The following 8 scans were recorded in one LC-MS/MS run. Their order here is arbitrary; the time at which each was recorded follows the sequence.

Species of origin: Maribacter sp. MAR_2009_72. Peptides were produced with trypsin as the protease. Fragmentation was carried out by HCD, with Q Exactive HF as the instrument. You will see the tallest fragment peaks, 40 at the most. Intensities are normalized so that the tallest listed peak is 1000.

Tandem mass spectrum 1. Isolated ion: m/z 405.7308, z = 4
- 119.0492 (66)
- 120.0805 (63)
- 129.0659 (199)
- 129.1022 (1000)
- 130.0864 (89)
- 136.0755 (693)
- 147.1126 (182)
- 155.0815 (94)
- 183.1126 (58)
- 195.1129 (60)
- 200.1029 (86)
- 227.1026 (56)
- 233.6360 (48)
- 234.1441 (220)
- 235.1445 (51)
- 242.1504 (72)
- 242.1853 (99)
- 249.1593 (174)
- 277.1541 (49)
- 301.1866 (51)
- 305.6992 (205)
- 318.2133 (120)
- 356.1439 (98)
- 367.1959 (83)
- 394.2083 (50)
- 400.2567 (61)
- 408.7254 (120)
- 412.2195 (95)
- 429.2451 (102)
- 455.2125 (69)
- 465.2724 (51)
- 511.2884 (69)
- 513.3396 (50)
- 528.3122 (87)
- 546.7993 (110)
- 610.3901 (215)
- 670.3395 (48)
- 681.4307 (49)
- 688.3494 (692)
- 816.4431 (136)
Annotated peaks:
ion	m/z
y1 +K	147.1126
y2 +S	234.1441
y6	688.3494
y7 +K	816.4431
y7++	408.7254
y8++ +L	465.2724
y9++ +Y	546.7993
b3 +KTA	301.1866
b4 +Q	429.2451
b5 +V	528.3122
y1-H2O	129.1022
y1-NH3	130.0864
y6-H2O	670.3395
b4-NH3	412.2195
b5-NH3	511.2884
internal PE	227.1026
internal LK	242.1853
internal YL-CO	249.1593
internal YL	277.1541
internal PEE	356.1439
internal PEEV	455.2125
immonium Y	136.0755
Top hit: KTAQVYLKPEEVSK (99%)
Probably mixed in: GAAPLGPVK, charge 2, m/z 405.25; its peaks: b2 129.0659, b3 200.1029, y4 400.2567, y5 513.3396, y6 610.3901, y7 681.4307
RT: 22.9 min

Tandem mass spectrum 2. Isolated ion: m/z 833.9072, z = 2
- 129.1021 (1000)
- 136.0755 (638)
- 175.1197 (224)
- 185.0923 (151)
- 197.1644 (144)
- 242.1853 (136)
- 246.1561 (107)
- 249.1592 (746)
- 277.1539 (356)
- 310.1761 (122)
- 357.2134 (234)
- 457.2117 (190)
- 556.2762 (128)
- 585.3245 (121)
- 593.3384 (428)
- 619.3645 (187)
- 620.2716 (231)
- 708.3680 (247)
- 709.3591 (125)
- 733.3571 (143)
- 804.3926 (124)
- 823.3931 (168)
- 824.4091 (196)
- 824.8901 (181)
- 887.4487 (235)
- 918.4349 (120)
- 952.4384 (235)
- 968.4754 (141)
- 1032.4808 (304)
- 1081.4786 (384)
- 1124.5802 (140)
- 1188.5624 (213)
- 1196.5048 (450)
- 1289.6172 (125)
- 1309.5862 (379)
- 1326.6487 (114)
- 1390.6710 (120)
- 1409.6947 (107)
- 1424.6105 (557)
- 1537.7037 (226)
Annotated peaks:
ion	m/z
y2 +YK	310.1761
y3 +M(ox)	457.2117
y4 +Y	620.2716
y5 +L	733.3571
y6 +A	804.3926
y7 +N	918.4349
y8 +N	1032.4808
y10 +GV	1188.5624
y11 +T	1289.6172
y12 +T	1390.6710
b2 +LY	277.1539
y1-H2O	129.1021
y4-CH4SO	556.2762
y8-CH4SO	968.4754
a2	249.1592
immonium Y	136.0755
Top hit: LYTTGVNNALYM(ox)YK (99%)
Probably mixed in: KLDLDEEDDYAIAR, charge 2, m/z 833.40; its peaks: y1 175.1197, b2 242.1853, y2 246.1561, b3 357.2134, b5 585.3245, y5 593.3384, y6 708.3680, y7 823.3931, y8 952.4384, y9 1081.4786, y10 1196.5048, y11 1309.5862, y12 1424.6105, y13 1537.7037
RT: 46.4 min

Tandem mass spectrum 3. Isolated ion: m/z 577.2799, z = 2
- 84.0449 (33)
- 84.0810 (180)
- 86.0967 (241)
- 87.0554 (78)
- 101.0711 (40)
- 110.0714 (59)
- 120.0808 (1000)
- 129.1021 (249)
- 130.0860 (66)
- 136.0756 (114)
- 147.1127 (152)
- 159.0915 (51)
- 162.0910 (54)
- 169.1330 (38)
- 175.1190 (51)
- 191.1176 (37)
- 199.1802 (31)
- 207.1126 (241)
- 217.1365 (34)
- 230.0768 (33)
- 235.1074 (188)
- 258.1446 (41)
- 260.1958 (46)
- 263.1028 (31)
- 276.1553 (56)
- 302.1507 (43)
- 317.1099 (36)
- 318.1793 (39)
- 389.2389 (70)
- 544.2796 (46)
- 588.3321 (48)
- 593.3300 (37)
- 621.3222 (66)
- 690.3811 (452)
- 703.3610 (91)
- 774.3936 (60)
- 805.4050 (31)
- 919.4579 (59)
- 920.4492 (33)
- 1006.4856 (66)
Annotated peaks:
ion	m/z
y1 +K	147.1127
y2 +E	276.1553
y3 +L	389.2389
y5 +GF	593.3300
y6 +P	690.3811
y7 +D	805.4050
y8 +N	919.4579
y9 +S	1006.4856
b2 +FS	235.1074
y1-H2O	129.1021
y1-NH3	130.0860
y2-H2O	258.1446
a2	207.1126
internal ND	230.0768
internal PGF	302.1507
internal SND	317.1099
internal GFL	318.1793
internal PGFLE	544.2796
immonium E-H2O	84.0449
immonium K-NH3	84.0810
immonium L/I	86.0967
immonium N	87.0554
immonium F	120.0808
Top hit: FSNDPGFLEK (99%)
RT: 43.1 min

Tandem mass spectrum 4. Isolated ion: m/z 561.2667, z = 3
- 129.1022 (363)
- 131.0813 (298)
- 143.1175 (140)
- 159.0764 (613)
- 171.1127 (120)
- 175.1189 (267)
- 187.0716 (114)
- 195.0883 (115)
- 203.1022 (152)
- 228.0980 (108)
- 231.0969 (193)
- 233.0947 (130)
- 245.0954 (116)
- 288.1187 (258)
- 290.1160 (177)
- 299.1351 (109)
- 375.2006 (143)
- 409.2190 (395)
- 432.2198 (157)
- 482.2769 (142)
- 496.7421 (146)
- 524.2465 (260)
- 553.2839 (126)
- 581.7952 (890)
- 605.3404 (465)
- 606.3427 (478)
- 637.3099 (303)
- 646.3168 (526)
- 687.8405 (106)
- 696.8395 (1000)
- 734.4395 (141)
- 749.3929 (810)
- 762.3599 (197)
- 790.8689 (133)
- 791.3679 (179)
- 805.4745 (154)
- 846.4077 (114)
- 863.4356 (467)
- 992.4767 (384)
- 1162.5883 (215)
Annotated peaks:
ion	m/z
y1 +R	175.1189
y3 +YA	409.2190
y4 +D	524.2465
y6 +PK	749.3929
y6++	375.2006
y7 +N	863.4356
y7++	432.2198
y8 +E	992.4767
y8++	496.7421
y9++ +L	553.2839
y10 +G	1162.5883
y10++	581.7952
y11++ +E	646.3168
y12++ +T	696.8395
y13++ +M	762.3599
y14++ +G	790.8689
b2 +TG	159.0764
b3 +M	290.1160
y7-NH3	846.4077
y11-H2O++	637.3099
y12-H2O++	687.8405
a2	131.0813
internal GL-CO	143.1175
internal GL	171.1127
internal EG	187.0716
internal TE-CO	203.1022
internal TE	231.0969
internal MT	233.0947
internal TEG	288.1187
y14++ 13C	791.3679
Top hit: TGMTEGLENPKDYAR (99%)
RT: 36.7 min

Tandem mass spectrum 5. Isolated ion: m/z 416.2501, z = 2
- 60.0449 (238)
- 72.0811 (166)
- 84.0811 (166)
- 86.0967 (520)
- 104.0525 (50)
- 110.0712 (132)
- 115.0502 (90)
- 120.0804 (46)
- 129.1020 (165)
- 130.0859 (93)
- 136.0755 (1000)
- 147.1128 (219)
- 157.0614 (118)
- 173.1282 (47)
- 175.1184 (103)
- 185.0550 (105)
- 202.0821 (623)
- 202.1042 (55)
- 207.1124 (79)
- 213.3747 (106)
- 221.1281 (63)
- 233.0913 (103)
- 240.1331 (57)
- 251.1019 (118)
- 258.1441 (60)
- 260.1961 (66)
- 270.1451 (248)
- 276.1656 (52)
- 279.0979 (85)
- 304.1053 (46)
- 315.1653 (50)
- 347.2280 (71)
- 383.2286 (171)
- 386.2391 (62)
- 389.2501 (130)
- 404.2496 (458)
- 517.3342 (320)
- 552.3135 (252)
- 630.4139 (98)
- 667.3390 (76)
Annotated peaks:
ion	m/z
y1 +K	147.1128
y2 +L	260.1961
y3 +S	347.2280
y4 +G	404.2496
y5 +I	517.3342
y6 +I	630.4139
b2 +SN	202.0821
b3 +I	315.1653
y1-H2O	129.1020
y1-NH3	130.0859
y4-H2O	386.2391
b2-NH3	185.0550
a1	60.0449
internal IGS-H2O	240.1331
internal IGS	258.1441
immonium K-NH3	84.0811
immonium L/I	86.0967
Top hit: SNIIGSLK (99%)
RT: 33.3 min

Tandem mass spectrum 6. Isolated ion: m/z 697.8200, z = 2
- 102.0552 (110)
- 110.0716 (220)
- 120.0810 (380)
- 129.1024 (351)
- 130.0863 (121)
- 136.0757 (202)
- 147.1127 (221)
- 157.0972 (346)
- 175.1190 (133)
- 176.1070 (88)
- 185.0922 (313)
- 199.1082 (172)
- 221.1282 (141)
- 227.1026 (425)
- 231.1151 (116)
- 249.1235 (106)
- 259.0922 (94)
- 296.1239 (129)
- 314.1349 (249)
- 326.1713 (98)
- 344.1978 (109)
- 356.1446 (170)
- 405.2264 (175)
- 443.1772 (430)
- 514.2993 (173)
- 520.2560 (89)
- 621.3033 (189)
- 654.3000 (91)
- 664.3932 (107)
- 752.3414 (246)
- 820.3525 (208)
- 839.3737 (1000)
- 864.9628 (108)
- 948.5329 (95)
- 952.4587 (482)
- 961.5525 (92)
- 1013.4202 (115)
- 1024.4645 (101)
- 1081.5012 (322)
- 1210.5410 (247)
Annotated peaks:
ion	m/z
y1 +R	175.1190
y3 +VM	405.2264
y4 +D	520.2560
y5 +T	621.3033
y6 +M	752.3414
y7 +S	839.3737
y8 +I	952.4587
y9 +E	1081.5012
y10 +E	1210.5410
y11++ +P	654.3000
b2 +SP	185.0922
b3 +E	314.1349
b4 +E	443.1772
b3-H2O	296.1239
a2	157.0972
internal PE-CO	199.1082
internal PE	227.1026
internal VM	231.1151
internal EE	259.0922
internal PEE	356.1446
immonium E	102.0552
Top hit: SPEEISMTDVMR (99%)
RT: 51.0 min

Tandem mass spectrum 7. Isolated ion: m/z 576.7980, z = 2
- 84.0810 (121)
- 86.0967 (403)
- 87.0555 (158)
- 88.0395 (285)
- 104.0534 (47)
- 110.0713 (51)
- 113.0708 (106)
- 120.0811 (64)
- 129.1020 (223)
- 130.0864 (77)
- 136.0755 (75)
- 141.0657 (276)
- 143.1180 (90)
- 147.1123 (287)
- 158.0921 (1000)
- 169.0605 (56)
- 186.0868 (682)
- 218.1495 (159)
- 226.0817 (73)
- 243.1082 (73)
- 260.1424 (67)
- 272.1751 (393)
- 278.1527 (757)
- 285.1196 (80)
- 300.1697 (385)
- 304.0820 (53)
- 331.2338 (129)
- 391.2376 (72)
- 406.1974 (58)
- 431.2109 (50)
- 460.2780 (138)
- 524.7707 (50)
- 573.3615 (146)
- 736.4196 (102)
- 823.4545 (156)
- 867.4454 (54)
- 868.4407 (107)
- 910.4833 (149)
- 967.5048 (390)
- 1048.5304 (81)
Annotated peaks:
ion	m/z
y1 +K	147.1123
y2 +A	218.1495
y3 +I	331.2338
y4 +E	460.2780
y5 +L	573.3615
y6 +Y	736.4196
y7 +S	823.4545
y8 +S	910.4833
y9 +G	967.5048
b2 +NA	186.0868
b3 +G	243.1082
y1-H2O	129.1020
y1-NH3	130.0864
b2-NH3	169.0605
b3-NH3	226.0817
a1	87.0555
a2	158.0921
internal YLE	406.1974
immonium K-NH3	84.0810
immonium L/I	86.0967
immonium Y	136.0755
Top hit: NAGSSYLEIAK (99%)
RT: 38.0 min

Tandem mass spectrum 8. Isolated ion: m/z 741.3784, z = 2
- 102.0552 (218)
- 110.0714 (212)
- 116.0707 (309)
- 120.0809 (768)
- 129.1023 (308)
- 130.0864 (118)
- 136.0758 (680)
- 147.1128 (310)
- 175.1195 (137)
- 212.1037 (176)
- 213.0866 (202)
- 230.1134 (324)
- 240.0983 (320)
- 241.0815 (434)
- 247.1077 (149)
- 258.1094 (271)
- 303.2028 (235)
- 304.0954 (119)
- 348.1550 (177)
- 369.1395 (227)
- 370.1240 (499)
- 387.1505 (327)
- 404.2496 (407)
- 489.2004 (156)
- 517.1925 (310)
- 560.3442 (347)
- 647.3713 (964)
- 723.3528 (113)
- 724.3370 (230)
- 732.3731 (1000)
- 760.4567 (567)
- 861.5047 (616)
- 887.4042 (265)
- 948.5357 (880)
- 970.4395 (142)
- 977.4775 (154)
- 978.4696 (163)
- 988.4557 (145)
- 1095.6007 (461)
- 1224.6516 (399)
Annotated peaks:
ion	m/z
y1 +K	147.1128
y3 +GV	303.2028
y4 +T	404.2496
y6 +GV	560.3442
y7 +S	647.3713
y8 +I	760.4567
y9 +T	861.5047
y10 +S	948.5357
y11 +F	1095.6007
y12 +E	1224.6516
b2 +QE	258.1094
b3 +E	387.1505
y1-H2O	129.1023
y1-NH3	130.0864
b2-H2O	240.0983
b2-NH3	241.0815
b3-H2O	369.1395
b3-NH3	370.1240
b4-NH3	517.1925
a2	230.1134
precursor-H2O++	732.3731
immonium E	102.0552
immonium F	120.0809
Top hit: QEEFSTISGVTGVK (99%)
RT: 47.7 min